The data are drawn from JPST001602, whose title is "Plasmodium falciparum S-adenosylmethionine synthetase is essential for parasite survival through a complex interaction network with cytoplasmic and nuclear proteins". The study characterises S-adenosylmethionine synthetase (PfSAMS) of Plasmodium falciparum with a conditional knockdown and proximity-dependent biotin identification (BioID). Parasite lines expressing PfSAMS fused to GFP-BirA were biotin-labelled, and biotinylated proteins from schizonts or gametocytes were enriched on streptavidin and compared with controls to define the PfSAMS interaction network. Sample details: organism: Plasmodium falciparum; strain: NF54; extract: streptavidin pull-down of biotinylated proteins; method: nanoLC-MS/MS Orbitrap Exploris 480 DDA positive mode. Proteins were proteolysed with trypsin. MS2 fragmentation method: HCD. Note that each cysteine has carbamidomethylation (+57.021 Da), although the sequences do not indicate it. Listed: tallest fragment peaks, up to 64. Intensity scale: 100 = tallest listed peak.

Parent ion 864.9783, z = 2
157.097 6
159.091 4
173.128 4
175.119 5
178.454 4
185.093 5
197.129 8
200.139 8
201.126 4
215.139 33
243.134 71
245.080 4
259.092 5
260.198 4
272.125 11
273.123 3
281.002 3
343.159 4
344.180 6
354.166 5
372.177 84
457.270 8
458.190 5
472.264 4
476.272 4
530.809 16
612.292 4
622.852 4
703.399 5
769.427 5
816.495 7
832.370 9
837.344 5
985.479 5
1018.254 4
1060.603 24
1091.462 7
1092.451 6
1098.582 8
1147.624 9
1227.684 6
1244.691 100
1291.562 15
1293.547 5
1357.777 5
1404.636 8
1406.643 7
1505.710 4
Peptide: LEEIPSPFLNISEIK
Match confidence: 99%
PTMs: none
Elemental formula: C80H129N17O25
Share of listed intensity explained: 67%
Bond coverage: 7 of 14
Observed mass: 1727.942 Da
Fragment ions: 157.097: int PS-CO, 173.128: int IS-CO, 185.093: int PS, 201.126: int IS, 215.139: a2, 243.134: b2, 259.092: int EE, 260.198: y2, 344.180: a3, 354.166: b3-H2O, 372.177: b3, 476.272: y4, 530.809: y9²⁺, 622.852: y11²⁺, 703.399: y6, 1060.603: y9, 1244.691: y11, 1357.777: y12